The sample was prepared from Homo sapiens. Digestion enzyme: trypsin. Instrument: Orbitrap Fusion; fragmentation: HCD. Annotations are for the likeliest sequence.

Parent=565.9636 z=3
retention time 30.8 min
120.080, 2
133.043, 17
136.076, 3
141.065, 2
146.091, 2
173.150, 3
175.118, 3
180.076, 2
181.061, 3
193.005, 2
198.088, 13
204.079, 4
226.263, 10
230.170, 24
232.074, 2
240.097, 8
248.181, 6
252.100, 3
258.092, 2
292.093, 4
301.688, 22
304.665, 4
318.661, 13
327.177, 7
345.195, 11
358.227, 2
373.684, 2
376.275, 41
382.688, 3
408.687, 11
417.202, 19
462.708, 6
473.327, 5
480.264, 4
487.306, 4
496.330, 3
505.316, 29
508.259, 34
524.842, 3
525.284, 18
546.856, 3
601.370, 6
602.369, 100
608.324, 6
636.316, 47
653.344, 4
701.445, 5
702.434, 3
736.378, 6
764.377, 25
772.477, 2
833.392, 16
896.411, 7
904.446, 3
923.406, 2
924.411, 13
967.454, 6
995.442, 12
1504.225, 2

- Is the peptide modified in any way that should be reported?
  Yes. Mods: a TMT 6/10/11-plex tag on the N-terminus, carbamidomethylation on C5 and a TMT 6/10/11-plex tag on K10.

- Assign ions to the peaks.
  y1 +K[+229.1629] = 376.28, y2 +E = 505.32, y3 +P = 602.37, y3++ = 301.69, y5 +AV = 772.48, b1 +[+229.1629]-D = 345.20, b2 +Y = 508.26, b3 +Q = 636.32, b4 +Q = 764.38, b5 +C[+57.0215] = 924.41, b6 +A = 995.44, y2-H2O = 487.31, a2 = 480.26, a3 = 608.32, a4 = 736.38, a5 = 896.41, int C[+57.0215]A-CO = 204.08, int C[+57.0215]A = 232.07, imm C(cam) = 133.04, imm Y = 136.08, intact tag = 230.17

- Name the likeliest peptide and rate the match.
  [+229.1629]-DYQQC[+57.0215]AVPEK[+229.1629]
Probability: 99%
Alternatives: n/a

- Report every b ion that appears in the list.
  b1, b2, b3, b4, b5 and b6.

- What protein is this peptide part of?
  AMSH-like protease (STAMBPL1, Q96FJ0), residues 94 to 103.

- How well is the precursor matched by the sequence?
  The expected m/z is 565.9641, making the error -0.8 ppm.